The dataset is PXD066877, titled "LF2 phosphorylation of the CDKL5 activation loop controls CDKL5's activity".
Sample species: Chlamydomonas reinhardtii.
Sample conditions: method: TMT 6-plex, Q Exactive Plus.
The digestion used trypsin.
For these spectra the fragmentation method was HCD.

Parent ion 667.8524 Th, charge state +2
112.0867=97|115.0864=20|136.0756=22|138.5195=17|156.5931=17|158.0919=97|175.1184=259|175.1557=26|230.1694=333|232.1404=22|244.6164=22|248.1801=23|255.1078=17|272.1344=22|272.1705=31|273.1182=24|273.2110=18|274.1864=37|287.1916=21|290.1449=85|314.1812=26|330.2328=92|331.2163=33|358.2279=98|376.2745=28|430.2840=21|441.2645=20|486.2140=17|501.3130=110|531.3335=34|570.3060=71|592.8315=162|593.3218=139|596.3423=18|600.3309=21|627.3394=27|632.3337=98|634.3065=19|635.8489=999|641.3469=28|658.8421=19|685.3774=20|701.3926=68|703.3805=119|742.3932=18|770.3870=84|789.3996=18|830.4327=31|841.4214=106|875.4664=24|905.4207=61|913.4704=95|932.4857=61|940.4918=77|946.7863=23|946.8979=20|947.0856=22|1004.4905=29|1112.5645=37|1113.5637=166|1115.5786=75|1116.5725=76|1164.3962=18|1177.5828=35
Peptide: [TMT6plex]-QM[Oxidation]EAEAVVGR, 0.99
Chemical formula: C52[13C]4H96N15[15N]O19S; Calculated mass: 1333.6863 Da; Mass error: +3.0 ppm; Matched intensity: 62%; Backbone bonds with an ion: 8 of 9; Precursor neutral mass: 1333.690 Da; Order taken from the database: A4-E5
Identified fragments:
m/z 635.8489: p-CH4SO^2
m/z 230.1694: whole tag
m/z 175.1184: y1
m/z 501.3130: y5
m/z 841.4214: b6-CH4SO
m/z 358.2279: b1
m/z 158.0919: y1-NH3
m/z 112.0867: R-NH3 immonium
m/z 913.4704: y9-CH4SO
m/z 330.2328: a1
m/z 770.3870: b5-CH4SO
m/z 940.4918: b7-CH4SO
m/z 570.3060: b3-CH4SO
m/z 701.3926: y7
m/z 905.4207: b6
m/z 830.4327: y8
m/z 1004.4905: b7
m/z 641.3469: b4-CH4SO
m/z 314.1812: y3-NH3
m/z 232.1404: y2
m/z 441.2645: b2-CH4SO
m/z 658.8421: p-H2O^2
m/z 634.3065: b3